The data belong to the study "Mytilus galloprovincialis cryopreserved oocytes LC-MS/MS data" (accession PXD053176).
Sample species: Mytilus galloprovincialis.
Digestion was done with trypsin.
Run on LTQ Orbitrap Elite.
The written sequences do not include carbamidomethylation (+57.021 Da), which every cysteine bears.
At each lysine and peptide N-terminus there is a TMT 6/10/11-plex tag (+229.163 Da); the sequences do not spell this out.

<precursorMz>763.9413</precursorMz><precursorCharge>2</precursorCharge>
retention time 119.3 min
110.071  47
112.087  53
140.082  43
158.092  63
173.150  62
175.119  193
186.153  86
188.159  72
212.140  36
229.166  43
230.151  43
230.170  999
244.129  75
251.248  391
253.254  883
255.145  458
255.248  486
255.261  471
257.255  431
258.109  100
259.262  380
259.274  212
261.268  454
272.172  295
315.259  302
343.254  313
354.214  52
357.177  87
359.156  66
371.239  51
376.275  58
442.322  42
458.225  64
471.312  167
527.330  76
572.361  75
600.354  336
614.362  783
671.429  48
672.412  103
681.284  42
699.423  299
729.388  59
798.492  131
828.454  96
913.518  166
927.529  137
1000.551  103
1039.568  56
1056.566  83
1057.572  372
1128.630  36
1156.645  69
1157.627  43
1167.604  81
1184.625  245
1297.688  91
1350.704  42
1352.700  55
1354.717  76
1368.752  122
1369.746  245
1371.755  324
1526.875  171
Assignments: R-NH3 immonium (112.09), y1-NH3 (158.09), y1 (175.12), whole tag (230.17), int(SGV) (244.13), y2-NH3 (255.15), int(QE) (258.11), y2 (272.17), a1 (315.26), b1 (343.25), y3-NH3 (354.21), int(QEV) (357.18), int(VDSG) (359.16), y3 (371.24), b2 (471.31), y5 (527.33), a3 (572.36), b3 (600.35), y6 (614.36), a4 (671.43), b4 (699.42), y7 (729.39), b5 (798.49), y8 (828.45), b6 (913.52), y9 (927.53), b7 (1000.55), b8-H2O (1039.57), y10 (1056.57), b8 (1057.57), b9 (1156.65), y11-NH3 (1167.60), y11 (1184.63), p (1526.88)
Best match: IQEVVDSGVVPR [confident]
Theoretical neutral mass: 1525.8667 Da; Bonds covered: 11 of 11; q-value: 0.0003; Order taken from the database: none